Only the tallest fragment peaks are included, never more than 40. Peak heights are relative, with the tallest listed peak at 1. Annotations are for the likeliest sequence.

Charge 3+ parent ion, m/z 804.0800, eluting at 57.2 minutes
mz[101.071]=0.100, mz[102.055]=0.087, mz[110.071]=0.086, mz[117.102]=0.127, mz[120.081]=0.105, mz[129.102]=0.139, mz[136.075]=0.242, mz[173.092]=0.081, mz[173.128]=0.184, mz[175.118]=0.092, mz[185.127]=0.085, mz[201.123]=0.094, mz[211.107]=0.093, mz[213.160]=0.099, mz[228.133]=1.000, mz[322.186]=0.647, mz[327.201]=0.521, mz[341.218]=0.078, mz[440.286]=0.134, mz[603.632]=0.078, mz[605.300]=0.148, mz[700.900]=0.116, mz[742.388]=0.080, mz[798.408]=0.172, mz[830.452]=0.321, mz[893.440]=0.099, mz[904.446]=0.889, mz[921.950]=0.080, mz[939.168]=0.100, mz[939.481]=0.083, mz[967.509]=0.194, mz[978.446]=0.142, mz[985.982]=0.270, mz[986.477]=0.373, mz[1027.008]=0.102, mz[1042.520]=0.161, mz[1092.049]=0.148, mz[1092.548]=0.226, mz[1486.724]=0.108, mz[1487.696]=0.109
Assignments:
b2: 228.133
y16^2: 904.446
y2: 322.186
b3: 327.201
y17^2 iso1: 986.477
y7: 830.452
y17^2: 985.982
imm Y: 136.075
y19^2 iso1: 1092.548
y8: 967.509
y14^2: 798.408
y18^2: 1042.520
y19^2: 1092.049
y5: 605.300
b4: 440.286
imm F: 120.081
imm Q: 101.071
internal VL: 213.160
b2-NH3: 211.107
y1: 175.118
imm H: 110.071
internal QVL: 341.218
Peptide candidates:
* VQVLYPDGQAQMIHPKPADFR (prob. 0.99)
Calculated mass: 2409.2263 Da | Precursor error: -3.4 ppm | Intensity explained: 76% | Bonds covered: 10 of 20 | Protein match: Integrator complex subunit 4 (INTS4, Q96HW7) | Protein positions: 863-883 | Neutral mass: 2409.218 Da | Order not fixed by the main ion series: V1-Q2, P6-D7, G8-I13, P15-K16, P17-D19

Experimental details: The sample is from Homo sapiens. Experimental condition: extract: whole proteome; method: triplex SILAC (light/medium/heavy), basic reversed-phase fractionation, Q Exactive; silac mix: light lenalidomide 1 uM, medium lenalidomide 10 uM, heavy DMSO; fraction: 12. Digest: trypsin. Method used for fragmentation: HCD.